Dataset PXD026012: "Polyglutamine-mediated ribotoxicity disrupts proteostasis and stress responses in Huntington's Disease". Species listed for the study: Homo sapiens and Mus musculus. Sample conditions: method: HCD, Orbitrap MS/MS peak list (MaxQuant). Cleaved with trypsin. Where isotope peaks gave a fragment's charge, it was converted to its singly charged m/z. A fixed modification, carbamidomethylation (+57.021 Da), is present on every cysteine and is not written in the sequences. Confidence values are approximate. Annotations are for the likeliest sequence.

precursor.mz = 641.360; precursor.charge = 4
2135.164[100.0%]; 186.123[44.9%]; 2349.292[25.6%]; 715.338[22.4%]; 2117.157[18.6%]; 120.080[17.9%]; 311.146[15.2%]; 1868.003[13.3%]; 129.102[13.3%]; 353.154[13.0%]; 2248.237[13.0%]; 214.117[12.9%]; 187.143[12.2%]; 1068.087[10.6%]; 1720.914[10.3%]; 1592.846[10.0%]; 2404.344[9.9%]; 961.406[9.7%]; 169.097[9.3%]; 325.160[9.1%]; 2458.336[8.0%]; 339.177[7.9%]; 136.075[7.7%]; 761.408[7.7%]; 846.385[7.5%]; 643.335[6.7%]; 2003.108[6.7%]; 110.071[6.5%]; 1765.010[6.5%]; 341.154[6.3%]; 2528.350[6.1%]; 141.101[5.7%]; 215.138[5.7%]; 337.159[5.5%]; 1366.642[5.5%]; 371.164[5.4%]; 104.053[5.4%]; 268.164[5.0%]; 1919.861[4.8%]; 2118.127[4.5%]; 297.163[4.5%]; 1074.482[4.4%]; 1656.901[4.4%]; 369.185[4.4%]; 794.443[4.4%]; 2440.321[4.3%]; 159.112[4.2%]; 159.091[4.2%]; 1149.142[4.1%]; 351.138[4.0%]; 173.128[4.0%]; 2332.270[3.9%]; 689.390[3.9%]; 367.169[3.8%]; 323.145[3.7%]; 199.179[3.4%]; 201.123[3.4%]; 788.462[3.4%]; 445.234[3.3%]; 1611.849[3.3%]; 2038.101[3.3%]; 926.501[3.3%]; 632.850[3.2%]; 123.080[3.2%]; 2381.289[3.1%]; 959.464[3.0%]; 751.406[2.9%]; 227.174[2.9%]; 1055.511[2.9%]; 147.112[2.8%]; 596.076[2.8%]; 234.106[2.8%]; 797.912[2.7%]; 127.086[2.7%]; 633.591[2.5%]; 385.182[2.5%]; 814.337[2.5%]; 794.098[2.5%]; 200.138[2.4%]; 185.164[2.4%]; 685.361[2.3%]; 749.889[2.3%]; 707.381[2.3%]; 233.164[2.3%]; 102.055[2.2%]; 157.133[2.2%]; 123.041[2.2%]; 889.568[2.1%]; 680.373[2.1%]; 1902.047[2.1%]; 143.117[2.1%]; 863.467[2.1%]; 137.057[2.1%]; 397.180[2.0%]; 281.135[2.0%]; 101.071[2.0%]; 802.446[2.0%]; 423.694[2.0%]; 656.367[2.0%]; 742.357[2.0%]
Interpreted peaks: 234.106 (y(2) +TN) | 371.164 (y(3) +H) | 761.408 (y(13)²⁺) | 1592.846 (y(14) +A) | 1868.003 (y(16) +FK) | 656.367 (y(17)³⁺ +V) | 2038.101 (y(18) +A) | 2135.164 (y(19) +P) | 1068.087 (y(19)²⁺) | 2248.237 (y(20) +L) | 2349.292 (y(21) +T) | 214.117 (b(2) +NV) | 353.154 (y(3)-H2O) | 2117.157 (y(19)-H2O) | 2118.127 (y(19)-NH3) | 2332.270 (y(21)-NH3) | 186.123 (a(2)) | 141.101 (int(PA-CO)) | 169.097 (int(PA)) | 173.128 (int(VT-CO)) | 187.143 (int(TL-CO)) | 200.138 (int(KA)) | 201.123 (int(VT)) | 215.138 (int(TL)) | 268.164 (int(PAV)) | 369.185 (int(RPD)) | 110.071 (imm H) | 120.080 (imm F)
Proposed sequence: NVTLPAVFKAPIRPDIVNFVHTN
Probability correct: 90%
Modified residues: none
Backbone bonds with an ion: 10 of 22
Observed mass: 2561.411 Da
Termini: one end was not made by the enzyme